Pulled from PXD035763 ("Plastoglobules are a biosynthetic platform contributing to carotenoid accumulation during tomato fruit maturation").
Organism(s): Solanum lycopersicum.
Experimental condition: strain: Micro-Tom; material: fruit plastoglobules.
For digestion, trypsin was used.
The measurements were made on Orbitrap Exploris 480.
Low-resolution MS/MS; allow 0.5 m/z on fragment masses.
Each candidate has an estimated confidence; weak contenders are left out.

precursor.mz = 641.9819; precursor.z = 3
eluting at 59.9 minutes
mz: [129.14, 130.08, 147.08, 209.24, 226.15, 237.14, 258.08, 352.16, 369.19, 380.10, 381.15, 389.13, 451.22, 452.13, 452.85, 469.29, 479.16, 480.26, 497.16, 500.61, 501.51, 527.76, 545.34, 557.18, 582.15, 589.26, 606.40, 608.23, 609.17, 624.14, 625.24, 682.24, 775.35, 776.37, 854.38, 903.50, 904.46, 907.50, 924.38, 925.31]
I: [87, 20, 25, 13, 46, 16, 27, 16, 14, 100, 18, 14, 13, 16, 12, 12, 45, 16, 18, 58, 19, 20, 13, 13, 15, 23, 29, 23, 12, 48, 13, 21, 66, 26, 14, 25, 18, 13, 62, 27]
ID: [Acetyl]-AEHVENSDPKGESLLEK
Reliability: high
Chemical formula: C81H130N22O32
Calculated monoisotopic mass: 1922.9222 Da
Precursor mass error: +0.9 ppm
Bond coverage: 9 of 16
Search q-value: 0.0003
Organism: Solanum lycopersicum
Matched peaks: 129.14 is y1-H2O; 147.08 is y1; 258.08 is y2-H2O; 352.16 is a3; 380.10 is b3; 381.15 is b3 isotope; 389.13 is y3; 451.22 is a4; 452.13 is y8++; 479.16 is b4; 480.26 is b4 isotope; 500.61 is y9++; 589.26 is y5; 608.23 is b5; 609.17 is b5 isotope; 775.35 is y7; 776.37 is y7 isotope; 903.50 is y8; 904.46 is y8 isotope; 924.38 is b8; 925.31 is b8 isotope